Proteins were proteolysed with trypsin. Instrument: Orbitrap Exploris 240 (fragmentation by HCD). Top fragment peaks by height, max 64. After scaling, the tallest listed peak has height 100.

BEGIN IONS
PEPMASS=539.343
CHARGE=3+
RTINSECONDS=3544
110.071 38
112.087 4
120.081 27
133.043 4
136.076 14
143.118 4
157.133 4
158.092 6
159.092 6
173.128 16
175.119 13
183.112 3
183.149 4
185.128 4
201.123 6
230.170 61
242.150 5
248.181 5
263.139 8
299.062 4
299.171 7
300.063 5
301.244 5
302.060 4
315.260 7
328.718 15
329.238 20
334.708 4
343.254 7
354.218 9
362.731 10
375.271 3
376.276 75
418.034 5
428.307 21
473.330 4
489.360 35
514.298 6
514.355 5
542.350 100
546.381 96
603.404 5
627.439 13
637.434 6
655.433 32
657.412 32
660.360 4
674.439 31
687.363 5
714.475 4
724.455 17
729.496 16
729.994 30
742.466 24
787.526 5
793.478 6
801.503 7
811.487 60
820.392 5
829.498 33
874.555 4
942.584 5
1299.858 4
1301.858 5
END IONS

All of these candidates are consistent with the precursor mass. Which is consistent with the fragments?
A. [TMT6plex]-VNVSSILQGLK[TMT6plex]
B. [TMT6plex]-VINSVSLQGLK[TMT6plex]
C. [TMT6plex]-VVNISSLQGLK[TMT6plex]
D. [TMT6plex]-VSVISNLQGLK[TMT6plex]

Choice C, [TMT6plex]-VVNISSLQGLK[TMT6plex]. Tally of matched b and y ions: 9 for A, 10 for B, 13 for C and 8 for D.

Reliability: 99%
Peak labels: 173.128 (IS-CO internal) | 183.112 (IS-H2O internal) | 201.123 (IS internal) | 230.170 (cleaved tag) | 242.150 (LQ internal) | 299.171 (LQG internal) | 301.244 (a1+) | 329.238 (b1+) | 376.276 (y1+) | 428.307 (b2+) | 489.360 (y2+) | 514.355 (a3+) | 542.350 (b3+) | 546.381 (y3+) | 627.439 (a4+) | 655.433 (b4+) | 657.412 (y4-NH3+) | 674.439 (y4+) | 714.475 (a5+) | 724.455 (b5-H2O+) | 742.466 (b5+) | 787.526 (y5+) | 801.503 (a6+) | 811.487 (b6-H2O+) | 829.498 (b6+) | 874.555 (y6+) | 942.584 (b7+)